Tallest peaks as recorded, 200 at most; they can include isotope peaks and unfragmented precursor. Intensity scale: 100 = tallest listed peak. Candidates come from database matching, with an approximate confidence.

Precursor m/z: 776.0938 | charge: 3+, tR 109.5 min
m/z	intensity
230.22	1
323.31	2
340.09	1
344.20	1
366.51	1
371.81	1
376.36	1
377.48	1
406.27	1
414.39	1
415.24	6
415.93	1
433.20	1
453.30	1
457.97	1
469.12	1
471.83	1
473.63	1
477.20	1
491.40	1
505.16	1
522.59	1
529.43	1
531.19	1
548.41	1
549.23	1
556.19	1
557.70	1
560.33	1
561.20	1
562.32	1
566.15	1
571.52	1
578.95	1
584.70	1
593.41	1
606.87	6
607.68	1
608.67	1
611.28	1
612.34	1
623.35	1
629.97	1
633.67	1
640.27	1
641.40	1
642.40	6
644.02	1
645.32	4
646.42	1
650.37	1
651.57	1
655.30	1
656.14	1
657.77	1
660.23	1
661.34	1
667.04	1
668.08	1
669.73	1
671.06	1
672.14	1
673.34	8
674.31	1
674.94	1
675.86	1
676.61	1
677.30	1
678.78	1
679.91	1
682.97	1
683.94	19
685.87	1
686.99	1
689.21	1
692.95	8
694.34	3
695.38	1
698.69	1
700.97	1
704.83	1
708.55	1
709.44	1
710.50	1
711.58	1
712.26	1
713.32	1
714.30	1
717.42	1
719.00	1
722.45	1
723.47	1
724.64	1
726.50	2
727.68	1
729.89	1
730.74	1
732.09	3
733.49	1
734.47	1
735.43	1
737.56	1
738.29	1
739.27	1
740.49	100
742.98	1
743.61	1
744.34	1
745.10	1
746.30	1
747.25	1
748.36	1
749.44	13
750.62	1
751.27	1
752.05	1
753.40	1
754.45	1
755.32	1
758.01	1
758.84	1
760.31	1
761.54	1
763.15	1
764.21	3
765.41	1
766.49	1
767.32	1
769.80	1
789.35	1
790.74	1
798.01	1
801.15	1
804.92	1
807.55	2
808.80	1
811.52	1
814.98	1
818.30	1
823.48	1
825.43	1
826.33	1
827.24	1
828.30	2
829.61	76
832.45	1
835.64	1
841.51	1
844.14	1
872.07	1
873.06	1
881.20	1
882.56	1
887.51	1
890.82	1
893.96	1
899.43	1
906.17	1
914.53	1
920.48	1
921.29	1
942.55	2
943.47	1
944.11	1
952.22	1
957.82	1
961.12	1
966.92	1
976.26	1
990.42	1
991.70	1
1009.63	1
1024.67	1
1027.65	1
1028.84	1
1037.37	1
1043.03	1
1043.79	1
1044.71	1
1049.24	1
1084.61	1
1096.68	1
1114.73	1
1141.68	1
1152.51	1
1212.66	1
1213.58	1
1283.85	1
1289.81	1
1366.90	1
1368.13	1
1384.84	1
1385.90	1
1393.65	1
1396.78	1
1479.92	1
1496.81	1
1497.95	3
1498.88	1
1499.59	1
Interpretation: (tmt)-NSELPGSLNAATLPSPGDK(tmt)
Estimated confidence: fairly confident
Calculated mass: 2325.2582 Da; Share of listed intensity explained: 77%; Cleavages seen: 6 of 18; Protein match: Major facilitator superfamily (MFS) profile domain-containing protein (PAPYR_9444, A0ABQ8UDY6); Order not fixed by the main ion series: N1-L4, P5-A10, P14-S15, P16-K19
Ions assigned: 740.49 -> b13-H2O++, 829.61 -> y6, 683.94 -> b12-H2O++, 749.44 -> b13++, 673.34 -> b4, 692.95 -> b12++, 642.40 -> b11++, 606.87 -> b10++, 415.24 -> y6++, 645.32 -> y4, 1497.95 -> b13, 942.55 -> y7, 674.31 -> b4 isotope, 646.42 -> y4 isotope, 1498.88 -> b13 isotope, 943.47 -> y7 isotope

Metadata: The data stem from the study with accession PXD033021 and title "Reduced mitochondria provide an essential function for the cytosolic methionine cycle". The sample was prepared from Paratrimastix pyriformis. Conditions of this sample: material: cells; tmt channels: differential centrifugation subcellular fractions (LOPIT). Protease used: trypsin. The instrument was Orbitrap Fusion, and the fragmentation method was CID. Fragments were measured at unit resolution, so match them within 0.5 m/z.